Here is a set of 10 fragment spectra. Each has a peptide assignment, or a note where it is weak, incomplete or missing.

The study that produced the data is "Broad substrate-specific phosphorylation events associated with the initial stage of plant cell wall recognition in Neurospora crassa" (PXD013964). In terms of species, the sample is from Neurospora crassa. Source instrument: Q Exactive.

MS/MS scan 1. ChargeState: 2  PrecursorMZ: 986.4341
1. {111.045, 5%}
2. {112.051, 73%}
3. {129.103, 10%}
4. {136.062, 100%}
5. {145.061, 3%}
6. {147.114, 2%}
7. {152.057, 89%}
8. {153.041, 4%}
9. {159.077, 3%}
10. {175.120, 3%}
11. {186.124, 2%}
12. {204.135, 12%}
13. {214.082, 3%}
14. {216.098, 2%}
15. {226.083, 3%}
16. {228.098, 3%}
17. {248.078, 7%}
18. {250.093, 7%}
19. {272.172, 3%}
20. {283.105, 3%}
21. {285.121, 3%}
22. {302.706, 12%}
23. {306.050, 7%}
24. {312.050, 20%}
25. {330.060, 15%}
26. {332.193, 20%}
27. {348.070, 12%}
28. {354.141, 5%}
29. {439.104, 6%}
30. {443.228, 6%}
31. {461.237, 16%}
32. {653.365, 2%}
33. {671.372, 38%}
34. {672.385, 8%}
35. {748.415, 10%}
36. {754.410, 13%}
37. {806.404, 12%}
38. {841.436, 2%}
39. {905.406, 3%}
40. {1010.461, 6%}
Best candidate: unassigned

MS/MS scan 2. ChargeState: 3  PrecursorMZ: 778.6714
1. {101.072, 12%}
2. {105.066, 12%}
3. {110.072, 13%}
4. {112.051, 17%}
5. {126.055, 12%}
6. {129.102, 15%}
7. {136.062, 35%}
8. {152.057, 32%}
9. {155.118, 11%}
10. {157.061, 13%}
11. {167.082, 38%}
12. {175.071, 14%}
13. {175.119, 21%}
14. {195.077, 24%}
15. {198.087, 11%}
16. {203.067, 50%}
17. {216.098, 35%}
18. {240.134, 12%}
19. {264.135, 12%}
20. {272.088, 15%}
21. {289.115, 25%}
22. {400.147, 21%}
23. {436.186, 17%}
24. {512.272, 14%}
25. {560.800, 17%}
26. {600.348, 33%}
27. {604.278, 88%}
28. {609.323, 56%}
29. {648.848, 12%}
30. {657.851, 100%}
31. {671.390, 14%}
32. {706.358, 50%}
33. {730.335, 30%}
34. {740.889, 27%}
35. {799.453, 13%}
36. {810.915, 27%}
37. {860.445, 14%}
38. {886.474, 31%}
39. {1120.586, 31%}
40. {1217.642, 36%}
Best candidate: unknown

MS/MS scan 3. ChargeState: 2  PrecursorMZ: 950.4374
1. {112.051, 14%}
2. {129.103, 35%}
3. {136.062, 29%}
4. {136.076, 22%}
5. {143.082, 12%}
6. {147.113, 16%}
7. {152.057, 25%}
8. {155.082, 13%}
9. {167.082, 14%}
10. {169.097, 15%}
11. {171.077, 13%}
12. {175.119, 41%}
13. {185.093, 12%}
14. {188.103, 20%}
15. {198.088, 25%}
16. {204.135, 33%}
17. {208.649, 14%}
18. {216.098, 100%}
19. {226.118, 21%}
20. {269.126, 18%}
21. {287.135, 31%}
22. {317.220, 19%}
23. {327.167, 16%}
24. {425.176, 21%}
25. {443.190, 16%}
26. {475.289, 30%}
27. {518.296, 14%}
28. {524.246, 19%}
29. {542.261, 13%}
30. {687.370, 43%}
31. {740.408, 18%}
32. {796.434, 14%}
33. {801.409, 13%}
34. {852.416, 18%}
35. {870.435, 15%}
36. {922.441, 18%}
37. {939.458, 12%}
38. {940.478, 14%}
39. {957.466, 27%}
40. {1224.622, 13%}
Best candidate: NTASSVATLSS(ph)NPDGTLGK
How sure: weak
Other possibilities: NTASSVATLS(ph)SNPDGTLGK (very weak)
These differ only in where the modification sits.
Annotated peaks (best match):
1. {112.051, 14%} "n/a"
2. {129.103, 35%} "y1-18"
3. {136.062, 29%} "n/a"
4. {136.076, 22%} "n/a"
5. {143.082, 12%} "n/a"
6. {147.113, 16%} "y1"
7. {152.057, 25%} "n/a"
8. {155.082, 13%} "n/a"
9. {167.082, 14%} "n/a"
10. {169.097, 15%} "n/a"
11. {171.077, 13%} "n/a"
12. {175.119, 41%} "n/a"
13. {185.093, 12%} "n/a"
14. {188.103, 20%} "a2"
15. {198.088, 25%} "b2-18"
16. {204.135, 33%} "y2"
17. {208.649, 14%} "n/a"
18. {216.098, 100%} "b2"
19. {226.118, 21%} "n/a"
20. {269.126, 18%} "b3-18"
21. {287.135, 31%} "b3"
22. {317.220, 19%} "y3"
23. {327.167, 16%} "n/a"
24. {425.176, 21%} "n/a"
25. {443.190, 16%} "b5-18"
26. {475.289, 30%} "y5"
27. {518.296, 14%} "n/a"
28. {524.246, 19%} "n/a"
29. {542.261, 13%} "b6-18"
30. {687.370, 43%} "y7"
31. {740.408, 18%} "n/a"
32. {796.434, 14%} "n/a"
33. {801.409, 13%} "y8"
34. {852.416, 18%} "n/a"
35. {870.435, 15%} "y9-98"
36. {922.441, 18%} "n/a"
37. {939.458, 12%} "n/a"
38. {940.478, 14%} "n/a"
39. {957.466, 27%} "y10-98"
40. {1224.622, 13%} "n/a"

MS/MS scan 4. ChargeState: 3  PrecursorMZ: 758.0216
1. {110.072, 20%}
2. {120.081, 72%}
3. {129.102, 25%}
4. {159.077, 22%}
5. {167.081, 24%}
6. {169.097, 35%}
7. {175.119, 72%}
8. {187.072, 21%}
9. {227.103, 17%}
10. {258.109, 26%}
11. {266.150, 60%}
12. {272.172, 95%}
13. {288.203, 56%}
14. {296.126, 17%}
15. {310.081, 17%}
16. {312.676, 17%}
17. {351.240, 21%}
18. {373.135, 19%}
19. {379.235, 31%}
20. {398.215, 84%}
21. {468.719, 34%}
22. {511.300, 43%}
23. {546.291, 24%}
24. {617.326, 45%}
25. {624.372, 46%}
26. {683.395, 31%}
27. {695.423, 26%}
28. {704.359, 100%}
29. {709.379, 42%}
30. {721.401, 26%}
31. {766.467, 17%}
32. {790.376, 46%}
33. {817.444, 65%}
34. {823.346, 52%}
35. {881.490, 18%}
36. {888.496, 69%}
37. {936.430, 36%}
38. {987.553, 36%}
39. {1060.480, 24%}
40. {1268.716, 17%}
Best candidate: no reliable match

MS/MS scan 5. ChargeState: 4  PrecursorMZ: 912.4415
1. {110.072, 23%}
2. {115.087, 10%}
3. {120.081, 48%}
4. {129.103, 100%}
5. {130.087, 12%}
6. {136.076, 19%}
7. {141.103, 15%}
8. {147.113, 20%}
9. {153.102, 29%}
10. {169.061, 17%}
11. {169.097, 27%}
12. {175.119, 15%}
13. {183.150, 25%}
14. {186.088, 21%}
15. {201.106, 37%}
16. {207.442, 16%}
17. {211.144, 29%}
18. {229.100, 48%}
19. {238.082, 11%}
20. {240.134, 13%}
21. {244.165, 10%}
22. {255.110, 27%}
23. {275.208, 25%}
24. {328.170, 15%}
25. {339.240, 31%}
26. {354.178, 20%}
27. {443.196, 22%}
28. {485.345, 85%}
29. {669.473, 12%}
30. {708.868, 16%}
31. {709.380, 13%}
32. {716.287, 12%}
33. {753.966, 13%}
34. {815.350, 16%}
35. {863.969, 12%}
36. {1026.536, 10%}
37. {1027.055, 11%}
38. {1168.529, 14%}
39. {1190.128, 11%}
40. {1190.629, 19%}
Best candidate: unidentified

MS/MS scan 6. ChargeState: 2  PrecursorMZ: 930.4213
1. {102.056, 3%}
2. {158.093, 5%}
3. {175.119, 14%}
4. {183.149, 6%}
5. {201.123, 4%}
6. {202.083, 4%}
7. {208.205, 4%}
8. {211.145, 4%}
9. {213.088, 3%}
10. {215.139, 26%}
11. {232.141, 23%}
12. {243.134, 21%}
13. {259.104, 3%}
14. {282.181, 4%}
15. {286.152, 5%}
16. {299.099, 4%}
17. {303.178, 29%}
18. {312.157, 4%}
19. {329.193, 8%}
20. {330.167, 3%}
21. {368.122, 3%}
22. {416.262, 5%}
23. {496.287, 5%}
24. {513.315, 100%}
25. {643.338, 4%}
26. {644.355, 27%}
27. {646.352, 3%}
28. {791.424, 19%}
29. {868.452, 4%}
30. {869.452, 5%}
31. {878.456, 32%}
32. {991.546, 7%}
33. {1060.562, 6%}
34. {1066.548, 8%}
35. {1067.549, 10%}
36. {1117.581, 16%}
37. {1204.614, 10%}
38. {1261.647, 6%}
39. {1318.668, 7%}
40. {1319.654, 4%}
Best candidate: LESNGGSGS(ph)LSFMPIAGR
How sure: strong
Error: -0.2 ppm
Share of listed intensity explained: 87%
Bonds covered: 11 of 17
Residues the ladder does not order: L1-E2, N4-S9
Annotated peaks:
1. {102.056, 3%} "imm(E)"
2. {158.093, 5%} "y1-17"
3. {175.119, 14%} "y1"
4. {183.149, 6%} "internal PI-28"
5. {201.123, 4%} "internal LS"
6. {202.083, 4%} "internal SN"
7. {208.205, 4%} "n/a"
8. {211.145, 4%} "internal PI"
9. {213.088, 3%} "n/a"
10. {215.139, 26%} "a2"
11. {232.141, 23%} "y2"
12. {243.134, 21%} "b2"
13. {259.104, 3%} "internal SNG"
14. {282.181, 4%} "internal PIA"
15. {286.152, 5%} "y3-17"
16. {299.099, 4%} "n/a"
17. {303.178, 29%} "y3"
18. {312.157, 4%} "b3-18"
19. {329.193, 8%} "n/a"
20. {330.167, 3%} "b3"
21. {368.122, 3%} "internal S(ph)LS"
22. {416.262, 5%} "y4"
23. {496.287, 5%} "n/a"
24. {513.315, 100%} "y5"
25. {643.338, 4%} "n/a"
26. {644.355, 27%} "y6"
27. {646.352, 3%} "n/a"
28. {791.424, 19%} "y7"
29. {868.452, 4%} "n/a"
30. {869.452, 5%} "n/a"
31. {878.456, 32%} "y8"
32. {991.546, 7%} "y9"
33. {1060.562, 6%} "y10-98"
34. {1066.548, 8%} "n/a"
35. {1067.549, 10%} "n/a"
36. {1117.581, 16%} "y11-98"
37. {1204.614, 10%} "y12-98"
38. {1261.647, 6%} "y13-98"
39. {1318.668, 7%} "y14-98"
40. {1319.654, 4%} "y14-98+i"

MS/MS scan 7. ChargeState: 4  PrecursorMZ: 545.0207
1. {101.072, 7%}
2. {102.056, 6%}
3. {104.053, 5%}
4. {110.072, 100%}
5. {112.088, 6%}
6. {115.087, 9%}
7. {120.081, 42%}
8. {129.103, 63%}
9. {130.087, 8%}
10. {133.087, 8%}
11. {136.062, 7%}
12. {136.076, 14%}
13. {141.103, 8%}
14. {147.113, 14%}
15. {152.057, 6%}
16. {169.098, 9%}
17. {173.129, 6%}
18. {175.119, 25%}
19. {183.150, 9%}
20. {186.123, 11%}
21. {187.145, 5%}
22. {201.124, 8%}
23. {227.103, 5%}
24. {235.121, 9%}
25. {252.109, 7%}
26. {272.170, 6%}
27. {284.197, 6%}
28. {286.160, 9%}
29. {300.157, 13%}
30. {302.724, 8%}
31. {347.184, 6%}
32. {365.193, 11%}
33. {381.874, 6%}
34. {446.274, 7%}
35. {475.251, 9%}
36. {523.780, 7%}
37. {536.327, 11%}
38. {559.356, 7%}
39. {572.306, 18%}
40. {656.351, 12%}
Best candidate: none found

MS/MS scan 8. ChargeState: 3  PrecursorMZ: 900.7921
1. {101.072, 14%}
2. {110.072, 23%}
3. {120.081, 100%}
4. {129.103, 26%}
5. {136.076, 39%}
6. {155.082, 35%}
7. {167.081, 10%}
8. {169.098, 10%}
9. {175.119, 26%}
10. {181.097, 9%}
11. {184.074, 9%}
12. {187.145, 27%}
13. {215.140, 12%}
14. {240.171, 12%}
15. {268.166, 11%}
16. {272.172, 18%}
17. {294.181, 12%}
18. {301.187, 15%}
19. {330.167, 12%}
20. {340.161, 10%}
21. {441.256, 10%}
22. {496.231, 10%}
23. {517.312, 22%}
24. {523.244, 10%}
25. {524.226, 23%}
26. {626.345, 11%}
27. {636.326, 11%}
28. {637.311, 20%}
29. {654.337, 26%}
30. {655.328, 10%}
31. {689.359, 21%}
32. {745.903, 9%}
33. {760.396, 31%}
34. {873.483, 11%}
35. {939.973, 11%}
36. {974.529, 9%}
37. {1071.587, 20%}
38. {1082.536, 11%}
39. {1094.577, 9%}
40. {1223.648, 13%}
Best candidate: no confident match

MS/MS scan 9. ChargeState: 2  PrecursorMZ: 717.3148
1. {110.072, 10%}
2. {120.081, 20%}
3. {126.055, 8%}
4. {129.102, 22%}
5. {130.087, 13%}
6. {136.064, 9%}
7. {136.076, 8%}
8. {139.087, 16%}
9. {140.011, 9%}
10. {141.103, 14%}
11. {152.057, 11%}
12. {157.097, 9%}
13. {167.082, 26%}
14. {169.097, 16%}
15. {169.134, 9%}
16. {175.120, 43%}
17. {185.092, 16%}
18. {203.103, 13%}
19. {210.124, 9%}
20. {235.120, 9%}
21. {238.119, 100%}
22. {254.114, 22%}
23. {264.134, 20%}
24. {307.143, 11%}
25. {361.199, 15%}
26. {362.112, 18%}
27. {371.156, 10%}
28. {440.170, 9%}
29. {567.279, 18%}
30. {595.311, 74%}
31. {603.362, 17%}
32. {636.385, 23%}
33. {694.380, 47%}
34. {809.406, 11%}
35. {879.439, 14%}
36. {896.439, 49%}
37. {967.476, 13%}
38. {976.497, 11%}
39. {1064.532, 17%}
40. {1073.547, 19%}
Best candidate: TTS(ph)PASDVPHWR
How sure: strong
Error: +1.0 ppm
Share of listed intensity explained: 46%
Bonds covered: 9 of 11
Residues the ladder does not order: P9-H10
Annotated peaks:
1. {110.072, 10%} "imm(H)"
2. {120.081, 20%} "n/a"
3. {126.055, 8%} "n/a"
4. {129.102, 22%} "n/a"
5. {130.087, 13%} "n/a"
6. {136.064, 9%} "n/a"
7. {136.076, 8%} "n/a"
8. {139.087, 16%} "n/a"
9. {140.011, 9%} "n/a"
10. {141.103, 14%} "internal PA-28"
11. {152.057, 11%} "n/a"
12. {157.097, 9%} "n/a"
13. {167.082, 26%} "n/a"
14. {169.097, 16%} "internal PA"
15. {169.134, 9%} "n/a"
16. {175.120, 43%} "y1"
17. {185.092, 16%} "b2-18"
18. {203.103, 13%} "b2"
19. {210.124, 9%} "n/a"
20. {235.120, 9%} "internal PH"
21. {238.119, 100%} "n/a"
22. {254.114, 22%} "n/a"
23. {264.134, 20%} "n/a"
24. {307.143, 11%} "n/a"
25. {361.199, 15%} "y2"
26. {362.112, 18%} "n/a"
27. {371.156, 10%} "internal PASD"
28. {440.170, 9%} "n/a"
29. {567.279, 18%} "y10-98^2"
30. {595.311, 74%} "y4"
31. {603.362, 17%} "n/a"
32. {636.385, 23%} "n/a"
33. {694.380, 47%} "y5"
34. {809.406, 11%} "y6"
35. {879.439, 14%} "n/a"
36. {896.439, 49%} "y7"
37. {967.476, 13%} "y8"
38. {976.497, 11%} "n/a"
39. {1064.532, 17%} "y9"
40. {1073.547, 19%} "n/a"

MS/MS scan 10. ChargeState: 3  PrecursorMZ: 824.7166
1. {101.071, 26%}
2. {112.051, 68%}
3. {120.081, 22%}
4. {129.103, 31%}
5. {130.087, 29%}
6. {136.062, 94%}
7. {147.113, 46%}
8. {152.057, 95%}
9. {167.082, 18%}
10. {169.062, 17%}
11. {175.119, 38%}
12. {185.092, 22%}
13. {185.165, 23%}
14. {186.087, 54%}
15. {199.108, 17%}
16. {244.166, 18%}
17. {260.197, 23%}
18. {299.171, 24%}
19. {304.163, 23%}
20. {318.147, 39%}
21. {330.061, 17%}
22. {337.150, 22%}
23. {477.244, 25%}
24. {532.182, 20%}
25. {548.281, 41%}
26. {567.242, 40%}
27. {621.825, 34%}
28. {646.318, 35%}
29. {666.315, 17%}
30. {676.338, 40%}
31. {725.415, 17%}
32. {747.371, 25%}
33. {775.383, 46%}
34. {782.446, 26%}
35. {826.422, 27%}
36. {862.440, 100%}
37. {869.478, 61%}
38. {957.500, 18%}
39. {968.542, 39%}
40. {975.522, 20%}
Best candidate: unidentified